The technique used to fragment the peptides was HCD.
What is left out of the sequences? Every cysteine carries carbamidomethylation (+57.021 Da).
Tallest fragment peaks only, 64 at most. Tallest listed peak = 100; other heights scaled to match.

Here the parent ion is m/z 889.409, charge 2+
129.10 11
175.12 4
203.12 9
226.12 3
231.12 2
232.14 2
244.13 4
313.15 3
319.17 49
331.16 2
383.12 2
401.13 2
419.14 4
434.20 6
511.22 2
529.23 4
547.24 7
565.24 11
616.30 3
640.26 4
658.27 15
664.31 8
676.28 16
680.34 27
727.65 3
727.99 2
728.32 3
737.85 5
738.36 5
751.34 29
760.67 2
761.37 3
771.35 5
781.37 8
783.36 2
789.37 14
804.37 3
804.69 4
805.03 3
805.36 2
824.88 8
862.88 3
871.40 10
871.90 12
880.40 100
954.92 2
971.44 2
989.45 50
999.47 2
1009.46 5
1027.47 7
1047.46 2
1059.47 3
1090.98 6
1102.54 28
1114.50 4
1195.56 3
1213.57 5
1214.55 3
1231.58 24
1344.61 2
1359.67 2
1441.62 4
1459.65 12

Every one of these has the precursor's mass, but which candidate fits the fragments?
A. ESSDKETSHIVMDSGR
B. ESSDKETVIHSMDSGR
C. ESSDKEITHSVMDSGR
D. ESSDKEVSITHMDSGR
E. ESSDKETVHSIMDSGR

C = ESSDKEITHSVMDSGR. Matches among the b and y ions: 21 for A, 19 for B, 25 for C, 19 for D and 19 for E.

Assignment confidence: 99%
What each peak is:
- 175.12: y1
- 203.12: internal VM-CO
- 231.12: internal VM
- 232.14: y2
- 244.13: internal DK
- 313.15: internal SDK-H2O
- 319.17: y3
- 331.16: internal SDK
- 401.13: b4-H2O
- 419.14: b4
- 434.20: y4
- 529.23: b5-H2O
- 547.24: b5
- 565.24: y5
- 616.30: y11(2+)
- 658.27: b6-H2O
- 664.31: y6
- 676.28: b6
- 680.34: y12(2+)
- 737.85: y13(2+)
- 738.36: y13(2+) iso1
- 751.34: y7
- 761.37: a7
- 771.35: b7-H2O
- 781.37: y14(2+)
- 789.37: b7
- 824.88: y15(2+)
- 880.40: parent-H2O(2+)
- 971.44: y9-H2O
- 989.45: y9
- 1009.46: b9-H2O
- 1027.47: b9
- 1102.54: y10
- 1114.50: b10
- 1195.56: b11-H2O
- 1213.57: b11
- 1214.55: y11-NH3
- 1231.58: y11
- 1344.61: b12
- 1359.67: y12
- 1441.62: b13-H2O
- 1459.65: b13